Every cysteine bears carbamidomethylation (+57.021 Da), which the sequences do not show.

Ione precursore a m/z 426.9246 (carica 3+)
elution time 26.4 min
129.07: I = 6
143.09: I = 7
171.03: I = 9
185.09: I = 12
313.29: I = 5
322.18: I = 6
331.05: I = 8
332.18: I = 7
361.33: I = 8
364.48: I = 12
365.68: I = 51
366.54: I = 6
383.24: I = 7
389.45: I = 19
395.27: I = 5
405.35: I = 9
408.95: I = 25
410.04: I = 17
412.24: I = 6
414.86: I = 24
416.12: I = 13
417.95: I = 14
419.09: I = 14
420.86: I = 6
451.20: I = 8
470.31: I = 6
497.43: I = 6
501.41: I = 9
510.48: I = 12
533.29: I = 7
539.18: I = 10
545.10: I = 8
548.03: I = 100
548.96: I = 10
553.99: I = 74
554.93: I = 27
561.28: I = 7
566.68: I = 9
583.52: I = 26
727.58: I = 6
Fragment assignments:
y4 501.41
y6 +PE 727.58
y6(2+) 364.48
y7(2+) +T 414.86
y9(2+) +HE 548.03
y9(3+) 365.68
y10(2+) +A 583.52
b2 +IA 185.09
b3 +H 322.18
b4 +E 451.20
b9(2+) 510.48
b10(2+) +L 566.68
y1-H2O 129.07
y8-H2O(2+) 470.31
y10(3+) or b7(2+) 389.45
Possible sequences:
1) IAHETPEKILK (prob. 0.99)
Mods: none
Mass error: +13.8 ppm
Measured neutral mass: 1277.752 Da

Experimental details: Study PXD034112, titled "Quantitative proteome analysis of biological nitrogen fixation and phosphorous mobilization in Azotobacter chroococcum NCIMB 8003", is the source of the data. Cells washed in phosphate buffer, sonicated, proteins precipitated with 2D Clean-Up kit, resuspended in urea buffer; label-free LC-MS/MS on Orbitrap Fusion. Sample details: organism: Azotobacter chroococcum; strain: NCIMB 8003; material: cells. The peptides result from digestion with trypsin. The peptide ions were fragmented by CID; the mass spectrometer was Orbitrap Fusion. Low-resolution MS/MS; allow 0.5 m/z on fragment masses.